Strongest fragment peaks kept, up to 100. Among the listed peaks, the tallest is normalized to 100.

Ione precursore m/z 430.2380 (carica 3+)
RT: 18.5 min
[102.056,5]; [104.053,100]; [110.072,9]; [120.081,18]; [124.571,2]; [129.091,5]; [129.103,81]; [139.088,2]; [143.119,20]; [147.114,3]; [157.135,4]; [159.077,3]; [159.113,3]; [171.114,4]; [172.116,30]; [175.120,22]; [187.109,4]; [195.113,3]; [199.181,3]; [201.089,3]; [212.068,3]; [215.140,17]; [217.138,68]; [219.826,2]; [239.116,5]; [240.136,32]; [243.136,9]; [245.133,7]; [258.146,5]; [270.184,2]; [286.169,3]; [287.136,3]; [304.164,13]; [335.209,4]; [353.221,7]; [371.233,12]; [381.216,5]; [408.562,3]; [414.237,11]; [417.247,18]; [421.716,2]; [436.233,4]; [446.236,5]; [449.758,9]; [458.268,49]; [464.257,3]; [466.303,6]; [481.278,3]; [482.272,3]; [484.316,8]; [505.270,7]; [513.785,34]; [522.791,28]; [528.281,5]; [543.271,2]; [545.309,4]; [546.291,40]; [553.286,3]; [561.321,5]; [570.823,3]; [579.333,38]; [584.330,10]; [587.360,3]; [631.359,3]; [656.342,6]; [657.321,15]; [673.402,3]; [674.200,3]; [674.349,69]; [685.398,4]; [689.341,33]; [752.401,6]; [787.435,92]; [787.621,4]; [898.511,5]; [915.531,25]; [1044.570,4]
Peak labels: y1 +R 175.120; y2 +E 304.164; y3 +I 417.247; y4 +E 546.291; y5 +Q 674.349; y6 +L 787.435; y7 +K 915.531; y7^2+ 458.268; y8 +E 1044.570; y8^2+ 522.791; y9^2+ +L 579.333; b2 +ML 245.133; y2-NH3 287.136; y4-H2O 528.281; y5-H2O 656.342; y5-NH3 657.321; y7-NH3 898.511; y7-NH3^2+ 449.758; y8-H2O^2+ 513.785; y9-NH3^2+ 570.823; a2 217.138; internal LE-CO 215.140; internal EK-H2O 240.136; internal LE 243.136; internal EK 258.146; internal LEK-H2O 353.221; internal LEK 371.233; internal LEKL 484.316; E immonium 102.056; M immonium 104.053
Peptide: MLEKLQEIER (confidence 0.99)
Calculated monoisotopic mass: 1287.6857 Da | Precursor mass error: +5.0 ppm | Bond coverage: 9 of 9 | Source protein: Peptide chain release factor 1 (prfA, A0A8S0XAE8) | Species: Acididesulfobacillus acetoxydans | Order taken from the database: none

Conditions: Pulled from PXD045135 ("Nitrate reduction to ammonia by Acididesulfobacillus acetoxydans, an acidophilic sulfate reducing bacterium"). The sample comes from Acididesulfobacillus acetoxydans. Conditions of this sample: strain: DSM 29876; material: cells; medium: anoxic basal medium with glycerol and yeast extract; time: mid-exponential phase; treatment: nitrate as electron acceptor (20 mM nitrate). Proteins were digested with trypsin. Recorded with HCD fragmentation (instrument: Orbitrap Exploris 480).